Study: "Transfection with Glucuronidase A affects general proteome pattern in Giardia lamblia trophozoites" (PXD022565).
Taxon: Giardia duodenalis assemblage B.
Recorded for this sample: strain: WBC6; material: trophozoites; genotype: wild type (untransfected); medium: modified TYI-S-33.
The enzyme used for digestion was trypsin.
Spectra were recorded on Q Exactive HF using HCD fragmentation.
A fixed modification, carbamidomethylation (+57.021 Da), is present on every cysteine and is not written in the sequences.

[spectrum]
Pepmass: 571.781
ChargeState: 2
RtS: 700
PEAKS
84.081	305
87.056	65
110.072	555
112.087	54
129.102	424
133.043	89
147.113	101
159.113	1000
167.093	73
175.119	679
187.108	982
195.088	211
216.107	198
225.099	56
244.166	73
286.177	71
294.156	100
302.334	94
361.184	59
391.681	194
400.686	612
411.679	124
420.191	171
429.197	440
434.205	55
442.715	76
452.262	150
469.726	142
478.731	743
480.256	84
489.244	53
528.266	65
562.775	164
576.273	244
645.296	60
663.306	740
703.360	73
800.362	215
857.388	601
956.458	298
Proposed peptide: SVVGHSSQADR
Probability correct: 99%
Formula: C45H75N17O18
Monoisotopic mass: 1141.5476 Da
Backbone bonds with an ion: 9 of 10
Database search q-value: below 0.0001
Assigned peaks: 175.119 y_1 | 361.184 y_3 | 489.244 y_4 | 576.273 y_5 | 663.306 y_6 | 800.362 y_7 | 400.686 y_7(2+) | 857.388 y_8 | 429.197 y_8(2+) | 956.458 y_9 | 478.731 y_9(2+) | 528.266 y_10(2+) | 187.108 b_2 | 286.177 b_3 | 480.256 b_5 | 645.296 y_6-18 | 391.681 y_7-18(2+) | 420.191 y_8-18(2+) | 469.726 y_9-18(2+) | 159.113 a_2 | 452.262 a_5 | 562.775 parent-18(2+) | 167.093 int GH-28 | 195.088 int GH | 225.099 int HS | 294.156 int VGH | 110.072 H immonium | 112.087 R-17 immonium